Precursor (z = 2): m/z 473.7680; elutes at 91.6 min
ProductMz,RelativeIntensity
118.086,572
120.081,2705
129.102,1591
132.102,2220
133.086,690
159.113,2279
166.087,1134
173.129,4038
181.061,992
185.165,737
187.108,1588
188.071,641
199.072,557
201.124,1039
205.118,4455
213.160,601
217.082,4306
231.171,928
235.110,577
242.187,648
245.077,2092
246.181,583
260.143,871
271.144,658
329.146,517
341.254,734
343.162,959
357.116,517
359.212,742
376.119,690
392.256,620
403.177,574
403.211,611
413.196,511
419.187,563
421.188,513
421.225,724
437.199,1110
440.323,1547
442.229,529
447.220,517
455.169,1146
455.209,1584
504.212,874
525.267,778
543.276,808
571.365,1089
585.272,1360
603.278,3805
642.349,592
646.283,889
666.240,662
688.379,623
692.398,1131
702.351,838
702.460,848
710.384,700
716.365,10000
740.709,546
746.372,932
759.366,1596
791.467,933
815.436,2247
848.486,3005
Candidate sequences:
  DEMKVLVL - 99%
Molecular formula: C42H75N9O13S; Intensity explained: 39%; Backbone bonds with an ion: 6 of 7; Protein: Spectrin beta chain, non-erythrocytic 1 (SPTBN1, Q01082)
Labelled peaks: 132.102 -> y1, 213.160 -> y2-H2O, 217.082 -> a2, 231.171 -> y2, 245.077 -> b2, 341.254 -> internal KVL, 359.212 -> internal MKV, 376.119 -> b3, 440.323 -> internal KVLV, 504.212 -> b4, 585.272 -> b5-H2O, 603.278 -> b5, 702.460 -> y6, 716.365 -> b6, 815.436 -> b7

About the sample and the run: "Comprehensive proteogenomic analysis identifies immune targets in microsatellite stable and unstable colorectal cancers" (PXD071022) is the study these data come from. Organism(s): Homo sapiens. Conditions of this sample: material: primary tumor tissue (large intestine); clinical group: colorectal adenocarcinoma; extract: HLA class I peptides (W6/32 immunoprecipitation). The samples were not digested with a protease. The mass spectrometer was Orbitrap Ascend.